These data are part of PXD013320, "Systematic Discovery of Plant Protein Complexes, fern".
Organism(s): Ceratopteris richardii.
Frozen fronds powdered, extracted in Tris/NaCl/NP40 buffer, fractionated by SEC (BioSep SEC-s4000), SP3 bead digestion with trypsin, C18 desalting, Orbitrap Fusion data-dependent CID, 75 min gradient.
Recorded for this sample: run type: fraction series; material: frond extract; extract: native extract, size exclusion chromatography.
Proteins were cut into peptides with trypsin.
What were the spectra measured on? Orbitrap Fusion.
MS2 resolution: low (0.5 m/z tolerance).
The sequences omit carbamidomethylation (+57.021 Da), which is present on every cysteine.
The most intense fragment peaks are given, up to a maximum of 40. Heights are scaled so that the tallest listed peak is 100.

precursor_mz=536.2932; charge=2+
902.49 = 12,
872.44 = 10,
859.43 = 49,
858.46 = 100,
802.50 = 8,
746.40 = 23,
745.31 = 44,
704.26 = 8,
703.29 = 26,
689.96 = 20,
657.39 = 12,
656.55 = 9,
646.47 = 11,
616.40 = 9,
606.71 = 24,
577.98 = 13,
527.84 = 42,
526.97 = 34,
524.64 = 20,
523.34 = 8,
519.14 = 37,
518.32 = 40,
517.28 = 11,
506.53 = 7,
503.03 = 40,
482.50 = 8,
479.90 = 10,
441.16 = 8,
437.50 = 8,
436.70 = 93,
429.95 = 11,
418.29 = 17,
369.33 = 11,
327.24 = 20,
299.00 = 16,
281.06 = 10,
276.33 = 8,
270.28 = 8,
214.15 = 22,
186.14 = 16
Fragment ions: 745.31 (y6), 858.46 (y7 +I), 429.95 (y7++), 214.15 (b2 +NV), 327.24 (b3 +I), 441.16 (b4 +N), 270.28 (y2-H2O), 523.34 (b5-NH3), 186.14 (a2), 526.97 (p-H2O++), 746.40 (y6 iso1), 859.43 (y7 iso1)
Peptide: NVINVDELR (confidence 0.90)
Precursor mass error: -0.2 ppm; Share of listed intensity explained: 39%; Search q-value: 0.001; Protein match: UDP-glucose 6-dehydrogenase (KP509_13G076300, A0A8T2TH33); Taxon: Ceratopteris richardii; Order not shown by the fragments: N1-V2, V5-R9